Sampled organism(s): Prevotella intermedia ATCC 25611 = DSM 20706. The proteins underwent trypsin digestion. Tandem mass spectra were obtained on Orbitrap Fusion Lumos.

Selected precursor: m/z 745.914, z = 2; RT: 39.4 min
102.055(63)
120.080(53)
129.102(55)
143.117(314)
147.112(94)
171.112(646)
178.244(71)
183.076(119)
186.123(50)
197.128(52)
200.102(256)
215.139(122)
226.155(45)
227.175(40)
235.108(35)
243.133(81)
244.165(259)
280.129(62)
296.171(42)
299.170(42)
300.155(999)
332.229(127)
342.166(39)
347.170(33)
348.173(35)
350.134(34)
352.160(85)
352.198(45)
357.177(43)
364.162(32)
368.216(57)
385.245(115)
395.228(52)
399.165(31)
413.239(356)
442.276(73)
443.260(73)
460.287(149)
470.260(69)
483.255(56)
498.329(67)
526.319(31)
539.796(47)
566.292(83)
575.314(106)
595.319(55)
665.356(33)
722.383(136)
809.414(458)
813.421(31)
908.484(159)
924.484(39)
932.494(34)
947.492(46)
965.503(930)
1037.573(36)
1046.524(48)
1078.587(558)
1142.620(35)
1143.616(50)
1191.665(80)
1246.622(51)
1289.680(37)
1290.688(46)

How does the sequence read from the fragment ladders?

With m/z 745.914 and charge 2+, the precursor has a neutral mass of 1489.813 Da.

y series, C-terminal end first, starting from the mass of water plus a proton (19.018):
y1 147.112: +128.094 = K
y2 332.229: +185.117 = K(+57.02)
y3 460.287: +128.058 = Q
y4 575.314: +115.027 = D
y5 722.383: +147.069 = F
y6 809.414: +87.031 = S
y7 908.484: +99.070 = V
y8 965.503: +57.019 = G
y9 1078.587: +113.084 = L/I
y10 1191.665: +113.078 = L/I
Going from the last y ion to the whole peptide (MH+): 299.16 = a gap (could be L/I + W, in either order)

b series from the N-terminal end, starting value H+ (1.007):
b2 171.112: +170.105 = a gap (could be A + V, or G + L/I, in either order)
b3 300.155: +129.043 = E
b4 413.239: +113.084 = L/I
b5 526.319: +113.080 = L/I

Combined: (170.105 Da)ELLGVSFDQK(cam)K. These steps give only the mass of each gap. Leu and Ile weigh the same, so both are written L.

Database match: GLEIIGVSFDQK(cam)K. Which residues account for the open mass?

GL accounts for the 170.105 gap (calc. 170.106).
Total: 1489.814 Da calculated, 1489.813 Da from the precursor.

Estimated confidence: 90%
Peak annotations: 102.055: imm. E; 120.080: imm. F; 129.102: y1-H2O; 143.117: a2; 147.112: y1; 171.112: b2; 215.139: internal LE-CO; 227.175: internal II; 235.108: internal SF; 243.133: internal LE; 300.155: b3; 332.229: y2; 350.134: internal SFD; 385.245: a4; 395.228: b4-H2O; 413.239: b4; 442.276: y3-H2O; 443.260: y3-NH3; 460.287: y3; 483.255: y8++; 498.329: a5; 526.319: b5; 539.796: y9++; 575.314: y4; 722.383: y5; 809.414: y6; 908.484: y7; 947.492: y8-H2O; 965.503: y8; 1078.587: y9; 1191.665: y10